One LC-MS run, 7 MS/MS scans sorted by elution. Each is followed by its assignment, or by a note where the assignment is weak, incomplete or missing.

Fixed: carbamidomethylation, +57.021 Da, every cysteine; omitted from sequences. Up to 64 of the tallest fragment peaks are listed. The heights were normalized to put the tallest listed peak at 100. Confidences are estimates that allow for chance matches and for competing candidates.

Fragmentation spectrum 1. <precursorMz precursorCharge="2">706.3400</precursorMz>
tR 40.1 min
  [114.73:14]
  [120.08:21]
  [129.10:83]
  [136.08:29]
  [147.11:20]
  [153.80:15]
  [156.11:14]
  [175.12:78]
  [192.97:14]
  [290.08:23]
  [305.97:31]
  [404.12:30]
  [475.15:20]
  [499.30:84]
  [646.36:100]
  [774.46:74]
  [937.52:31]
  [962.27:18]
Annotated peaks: 646.36 [y5], 499.30 [y4], 175.12 [y1], 774.46 [y6], 937.52 [y7], 404.12 [b3], 136.08 [Imm-Y], 290.08 [b2], 120.08 [Imm-F], 475.15 [b4]
Peptide call: (carb)-MDNAYKFPNLR
Match confidence: highly likely
Share of listed intensity explained: 70%; Cleavages seen: 7 of 10; Species: Homo sapiens; Measured neutral mass: 1410.665 Da

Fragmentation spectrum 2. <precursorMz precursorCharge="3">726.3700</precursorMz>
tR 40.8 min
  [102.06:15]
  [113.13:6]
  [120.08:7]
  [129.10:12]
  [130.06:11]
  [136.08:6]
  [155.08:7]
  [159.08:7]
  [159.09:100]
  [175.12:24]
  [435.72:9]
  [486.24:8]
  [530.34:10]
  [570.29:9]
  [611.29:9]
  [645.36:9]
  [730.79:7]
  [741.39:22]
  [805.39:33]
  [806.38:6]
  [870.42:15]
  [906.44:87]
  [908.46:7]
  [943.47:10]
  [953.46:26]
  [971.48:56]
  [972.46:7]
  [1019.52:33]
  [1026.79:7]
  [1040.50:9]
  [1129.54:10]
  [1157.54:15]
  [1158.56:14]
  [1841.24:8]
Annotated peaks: 159.09 [Imm-W], 906.44 [y7], 971.48 [b9], 805.39 [y6], 1019.52 [y8], 953.46 [b9-H2O], 175.12 [y1], 741.39 [b7], 1157.54 [b10], 102.06 [Imm-E], 870.42 [b8], 530.34 [y4], 943.47 [a9], 645.36 [y5], 570.29 [b10-H2O^2], 435.72 [b8^2], 486.24 [b9^2]
Peptide call: RLASPSEETWITCDNKIR selected as M+1
Match confidence: almost certain
Share of listed intensity explained: 77%; Cleavages seen: 9 of 17; Species: Homo sapiens; Measured neutral mass: 2176.088 Da (M+1 peak)

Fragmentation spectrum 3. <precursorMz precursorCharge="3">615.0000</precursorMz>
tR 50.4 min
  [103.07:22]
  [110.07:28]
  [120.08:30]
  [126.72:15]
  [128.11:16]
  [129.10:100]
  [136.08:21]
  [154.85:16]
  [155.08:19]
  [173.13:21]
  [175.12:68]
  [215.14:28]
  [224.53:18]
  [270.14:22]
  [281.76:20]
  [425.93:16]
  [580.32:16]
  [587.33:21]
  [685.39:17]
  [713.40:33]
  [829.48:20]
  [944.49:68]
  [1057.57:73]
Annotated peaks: 1057.57 [y8], 944.49 [y7], 175.12 [y1], 713.40 [y12^2], 120.08 [Imm-F], 110.07 [Imm-H], 215.14 [int. TI], 270.14 [b3-H2O], 587.33 [y4], 829.48 [y6], 155.08 [int. GP]
Peptide call: SSLEGPTILDIEKFHR selected as M+1
Match confidence: highly likely
Share of listed intensity explained: 58%; Cleavages seen: 6 of 15; Species: Homo sapiens; Measured neutral mass: 1841.978 Da (M+1 peak)

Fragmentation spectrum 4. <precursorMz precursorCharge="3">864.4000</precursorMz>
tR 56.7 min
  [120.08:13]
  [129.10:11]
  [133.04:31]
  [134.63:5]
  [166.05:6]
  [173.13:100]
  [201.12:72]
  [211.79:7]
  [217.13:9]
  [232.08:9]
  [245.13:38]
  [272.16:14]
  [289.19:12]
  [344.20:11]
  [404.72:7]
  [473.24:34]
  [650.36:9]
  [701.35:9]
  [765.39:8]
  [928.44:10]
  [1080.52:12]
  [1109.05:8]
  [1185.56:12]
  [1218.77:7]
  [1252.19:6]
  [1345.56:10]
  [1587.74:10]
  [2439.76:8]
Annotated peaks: 173.13 [a2], 201.12 [b2], 245.13 [int. PF], 473.24 [int. PFVE], 133.04 [Imm-C(cam)], 272.16 [b3], 120.08 [Imm-F], 1185.56 [y10], 344.20 [int. PFV], 129.10 [y1-H2O], 928.44 [y7], 701.35 [int. PFVEVE], 217.13 [int. PF-CO], 232.08 [int. AC], 650.36 [y5], 765.39 [y6]
Peptide call: SIACPFVEVEICGAEYDNNKFK selected as M+1
Match confidence: highly likely
Share of listed intensity explained: 80%; Cleavages seen: 6 of 21; Species: Homo sapiens; Measured neutral mass: 2590.178 Da (M+1 peak)

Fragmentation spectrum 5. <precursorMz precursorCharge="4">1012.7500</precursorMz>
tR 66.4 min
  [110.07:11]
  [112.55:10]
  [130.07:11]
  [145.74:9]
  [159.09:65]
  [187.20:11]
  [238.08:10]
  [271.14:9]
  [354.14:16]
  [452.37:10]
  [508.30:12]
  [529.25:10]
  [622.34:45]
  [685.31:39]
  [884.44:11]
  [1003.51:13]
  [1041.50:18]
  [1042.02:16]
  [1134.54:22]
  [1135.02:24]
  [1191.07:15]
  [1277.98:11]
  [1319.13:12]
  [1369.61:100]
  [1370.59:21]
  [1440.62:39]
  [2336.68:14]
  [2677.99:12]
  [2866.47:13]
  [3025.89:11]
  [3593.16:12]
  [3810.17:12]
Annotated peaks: 1369.61 [y12], 159.09 [Imm-W], 622.34 [y5], 685.31 [y12^2], 1440.62 [y13], 1134.54 [b20^2], 1041.50 [b19^2], 354.14 [b3], 1191.07 [b21^2], 1003.51 [y18-NH3^2], 508.30 [y4], 110.07 [Imm-H], 884.44 [y7]
Peptide call: ESHLLNDEDLTQAKPIYGGWLLLAPDGTDFDNPVHR selected as M+1
Match confidence: about even
Could also be: ESHLLN(deam)DEDLTQAKPIYGGWLLLAPDGTDFDNPVHR - less likely
The 1 Da shift has two readings: isotope or deamidation.
Measured neutral mass: 4046.971 Da (M+1 peak)

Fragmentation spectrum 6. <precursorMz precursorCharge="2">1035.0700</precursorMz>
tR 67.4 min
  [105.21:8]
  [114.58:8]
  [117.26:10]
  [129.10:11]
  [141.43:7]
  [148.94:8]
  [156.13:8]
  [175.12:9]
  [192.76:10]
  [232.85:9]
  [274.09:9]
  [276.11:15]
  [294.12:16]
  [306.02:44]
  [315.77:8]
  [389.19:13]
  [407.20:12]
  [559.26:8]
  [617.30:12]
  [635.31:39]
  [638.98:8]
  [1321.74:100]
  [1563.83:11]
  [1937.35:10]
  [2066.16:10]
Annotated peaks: 1321.74 [y12], 635.31 [b5], 294.12 [b2], 276.11 [b2-H2O], 389.19 [b3-H2O], 407.20 [b3], 617.30 [b5-H2O], 175.12 [y1]
Peptide call: (ac)-NHLVEIPPNLPSSLVELR
Match confidence: less likely
Measured neutral mass: 2068.125 Da

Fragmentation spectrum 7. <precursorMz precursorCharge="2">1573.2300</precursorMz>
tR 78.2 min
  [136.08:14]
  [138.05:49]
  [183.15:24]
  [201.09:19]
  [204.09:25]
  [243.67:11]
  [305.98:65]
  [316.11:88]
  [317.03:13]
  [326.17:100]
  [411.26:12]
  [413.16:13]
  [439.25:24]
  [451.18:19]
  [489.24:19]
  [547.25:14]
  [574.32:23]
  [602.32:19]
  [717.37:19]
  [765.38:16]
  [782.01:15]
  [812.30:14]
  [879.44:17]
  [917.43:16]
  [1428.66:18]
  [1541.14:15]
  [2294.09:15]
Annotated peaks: 326.17 [int. PID], 316.11 [b3], 439.25 [int. PIDL], 201.09 [b2], 717.37 [y6], 489.24 [int. DYPI], 1428.66 [y12], 765.38 [int. PIDLYY], 917.43 [b8], 136.08 [Imm-Y]
Peptide call: AEDYPIDLYYLMDLSYSMKDDLENVK selected as M+2
Match confidence: about even
Measured neutral mass: 3144.445 Da (M+2 peak)

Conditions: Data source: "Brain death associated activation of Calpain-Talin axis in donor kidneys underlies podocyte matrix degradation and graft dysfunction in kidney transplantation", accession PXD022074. The sample was sourced from Homo sapiens. Sample details: run type: fraction series; material: kidney cortex biopsy, pooled; fraction: gel slice 06. Proteins were digested with trypsin. Measurements were performed with Q Exactive HF as the instrument.